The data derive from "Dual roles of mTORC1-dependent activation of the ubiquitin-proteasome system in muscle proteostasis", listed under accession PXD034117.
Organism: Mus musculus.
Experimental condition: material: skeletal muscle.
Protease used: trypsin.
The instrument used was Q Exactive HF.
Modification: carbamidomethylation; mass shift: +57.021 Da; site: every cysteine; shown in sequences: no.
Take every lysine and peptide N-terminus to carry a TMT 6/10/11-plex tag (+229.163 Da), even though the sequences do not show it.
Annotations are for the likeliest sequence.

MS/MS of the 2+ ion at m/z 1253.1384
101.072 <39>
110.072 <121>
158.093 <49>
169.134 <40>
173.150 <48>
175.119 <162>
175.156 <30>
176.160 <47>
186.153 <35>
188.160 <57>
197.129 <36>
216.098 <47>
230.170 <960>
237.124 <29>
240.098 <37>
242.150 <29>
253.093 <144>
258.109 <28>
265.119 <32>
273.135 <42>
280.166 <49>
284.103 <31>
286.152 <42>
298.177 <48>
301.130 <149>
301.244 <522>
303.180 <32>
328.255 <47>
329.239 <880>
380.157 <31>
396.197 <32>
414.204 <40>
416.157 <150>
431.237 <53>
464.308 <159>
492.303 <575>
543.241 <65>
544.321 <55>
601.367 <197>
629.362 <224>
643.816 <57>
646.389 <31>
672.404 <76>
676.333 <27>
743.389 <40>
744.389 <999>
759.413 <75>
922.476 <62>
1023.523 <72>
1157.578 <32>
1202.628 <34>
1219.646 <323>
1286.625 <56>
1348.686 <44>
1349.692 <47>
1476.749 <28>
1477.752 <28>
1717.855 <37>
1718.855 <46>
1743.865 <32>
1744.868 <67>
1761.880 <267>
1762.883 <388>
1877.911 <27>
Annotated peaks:
ion	m/z
b4+	744.39
intact tag	230.17
b1+	329.24
b2+	492.30
a1+	301.24
y15+ iso1	1762.88
y10+	1219.65
y15+	1761.88
b3+	629.36
a3+	601.37
y1+	175.12
a2+	464.31
int YHD	416.16
int YH	301.13
int HD	253.09
immonium H	110.07
y6+	759.41
y8+	1023.52
y15-NH3+	1744.87
int PSTQE	543.24
y7+	922.48
b9++	643.82
b9+	1286.63
y4+	544.32
y3+	431.24
y1-NH3+	158.09
int PVT-H2O	280.17
int PVT	298.18
int SQ	216.10
y11+ iso1	1349.69
y11+	1348.69
int YH-CO	273.14
y2-NH3+	286.15
int PV-CO	169.13
immonium Q	101.07
int QE-H2O	240.10
int PV	197.13
y10-NH3+	1202.63
y2+	303.18
b8+	1157.58
y15-H2O+	1743.87
int TY	265.12
int QL	242.15
int TY-CO	237.12
int QE	258.11
y12+ iso1	1477.75
y12+	1476.75
int PVTYSQ	676.33
Candidate: VYHDPSTQEPVTYSQLQQR
ID confidence: very strong
Mods: only the fixed ones; Calculated monoisotopic mass: 2504.2499 Da; Backbone bonds with an ion: 14 of 18; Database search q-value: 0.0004; Organism: Mus musculus